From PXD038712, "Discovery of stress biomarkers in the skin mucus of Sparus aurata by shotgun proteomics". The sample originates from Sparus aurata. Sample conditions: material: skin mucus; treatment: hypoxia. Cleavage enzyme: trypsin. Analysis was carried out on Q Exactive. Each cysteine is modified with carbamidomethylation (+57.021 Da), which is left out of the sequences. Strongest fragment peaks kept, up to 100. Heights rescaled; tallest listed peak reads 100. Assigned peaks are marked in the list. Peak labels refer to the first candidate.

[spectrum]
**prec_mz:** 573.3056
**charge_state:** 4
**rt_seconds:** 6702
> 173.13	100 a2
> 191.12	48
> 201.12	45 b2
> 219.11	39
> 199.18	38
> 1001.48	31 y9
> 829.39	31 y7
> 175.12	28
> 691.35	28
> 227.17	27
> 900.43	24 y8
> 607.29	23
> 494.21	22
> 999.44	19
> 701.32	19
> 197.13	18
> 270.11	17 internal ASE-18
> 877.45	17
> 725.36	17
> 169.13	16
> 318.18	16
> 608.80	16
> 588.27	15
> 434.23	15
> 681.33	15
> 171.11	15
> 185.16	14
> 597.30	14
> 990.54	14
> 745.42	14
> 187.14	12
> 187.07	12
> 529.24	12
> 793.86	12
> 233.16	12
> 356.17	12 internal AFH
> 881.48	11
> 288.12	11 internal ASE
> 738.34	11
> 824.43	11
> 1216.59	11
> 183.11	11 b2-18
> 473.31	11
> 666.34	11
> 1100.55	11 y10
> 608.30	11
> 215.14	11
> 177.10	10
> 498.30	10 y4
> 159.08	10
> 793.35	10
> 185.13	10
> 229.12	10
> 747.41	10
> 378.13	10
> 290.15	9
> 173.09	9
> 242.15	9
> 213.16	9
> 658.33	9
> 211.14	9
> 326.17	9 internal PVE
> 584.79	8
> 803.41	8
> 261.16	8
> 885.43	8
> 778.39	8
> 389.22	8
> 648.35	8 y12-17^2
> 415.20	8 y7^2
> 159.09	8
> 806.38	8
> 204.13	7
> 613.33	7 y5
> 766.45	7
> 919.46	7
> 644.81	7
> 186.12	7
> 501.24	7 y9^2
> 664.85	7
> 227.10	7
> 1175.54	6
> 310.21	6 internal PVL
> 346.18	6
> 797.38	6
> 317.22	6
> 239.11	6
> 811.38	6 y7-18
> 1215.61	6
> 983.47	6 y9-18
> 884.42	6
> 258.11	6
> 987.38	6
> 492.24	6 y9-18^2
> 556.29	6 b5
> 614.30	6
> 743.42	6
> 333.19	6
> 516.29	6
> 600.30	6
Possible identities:
#1 SLAFHPVEPVLVTASEDHTLK	fairly confident
Formula: C104H164N26O32 | Calculated monoisotopic mass: 2289.2005 Da | Intensity explained: 28% | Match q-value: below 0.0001 | Protein: Striatin (strn, A0A671VTP7) | Measured neutral mass: 2289.193 Da